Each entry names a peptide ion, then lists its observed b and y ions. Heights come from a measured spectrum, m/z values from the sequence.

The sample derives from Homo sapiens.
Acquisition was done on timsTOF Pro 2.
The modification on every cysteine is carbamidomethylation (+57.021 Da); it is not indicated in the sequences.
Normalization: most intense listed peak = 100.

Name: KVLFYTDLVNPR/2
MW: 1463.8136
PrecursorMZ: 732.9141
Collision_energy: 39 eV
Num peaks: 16
341.255 65 b3
386.215 33 y3
485.283 57 y4
488.323 73 b4
598.367 73 y5
651.386 13 b5
713.394 27 y6
752.434 12 b6
814.442 47 y7
867.461 72 b7
977.505 100 y8
980.545 56 b8
1124.573 59 y9
1193.656 51 b10
1237.658 80 y10
1336.726 35 y11

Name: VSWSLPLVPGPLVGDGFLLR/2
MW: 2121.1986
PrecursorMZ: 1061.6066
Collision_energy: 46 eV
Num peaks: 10
460.219 39 b4
573.303 100 b5
605.377 54 y5
783.440 8 b7
882.508 58 b8
1133.635 40 b11
1240.705 20 y12
1339.773 27 y13
1452.857 28 y14
1549.910 19 y15

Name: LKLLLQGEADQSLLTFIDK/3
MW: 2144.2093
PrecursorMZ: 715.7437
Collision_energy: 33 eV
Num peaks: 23
262.140 39 y2
355.270 40 b3
383.763 100 b7^2+
468.354 65 b4
522.292 24 y4
581.438 50 b5
605.346 22 b11^2+
623.340 48 y5
648.862 24 b12^2+
709.497 57 b6
736.424 62 y6
766.519 25 b7
849.508 48 y7
895.561 9 b8
936.540 13 y8
966.598 26 b9
1064.599 9 y9
1081.625 31 b10
1209.684 26 b11
1250.663 10 y11
1296.716 10 b12
1379.705 20 y12
1409.800 21 b13

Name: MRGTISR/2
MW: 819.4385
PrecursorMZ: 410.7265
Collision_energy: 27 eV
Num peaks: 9
262.151 24 y2
288.149 27 b2
345.170 15 b3
375.235 10 y3
446.218 48 b4
476.283 16 y4
533.304 100 y5
559.302 29 b5
646.334 62 b6

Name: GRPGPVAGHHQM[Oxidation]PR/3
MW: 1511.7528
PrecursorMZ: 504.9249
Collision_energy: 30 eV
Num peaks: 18
342.666 91 y5^2+
346.696 82 b8^2+
368.204 53 b4
419.207 76 y3
465.257 89 b5
475.225 26 y8^2+
483.754 100 b10^2+
547.266 17 y4
547.784 42 b11^2+
564.325 38 b6
621.301 64 b12^2+
635.362 13 b7
650.322 61 y12^2+
669.828 87 b13^2+
684.325 13 y5
692.384 14 b8
829.443 39 b9
949.442 32 y8

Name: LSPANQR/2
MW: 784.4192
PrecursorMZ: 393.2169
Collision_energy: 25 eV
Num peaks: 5
303.178 25 y2
417.220 34 y3
488.258 54 y4
585.310 100 y5
672.342 35 y6

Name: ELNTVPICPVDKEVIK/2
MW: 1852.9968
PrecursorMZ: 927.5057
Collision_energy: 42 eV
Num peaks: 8
458.225 68 b4
557.293 100 b5
616.403 17 y5
731.430 32 y6
927.551 51 y8
1087.582 31 y9
1297.718 67 y11
1396.787 15 y12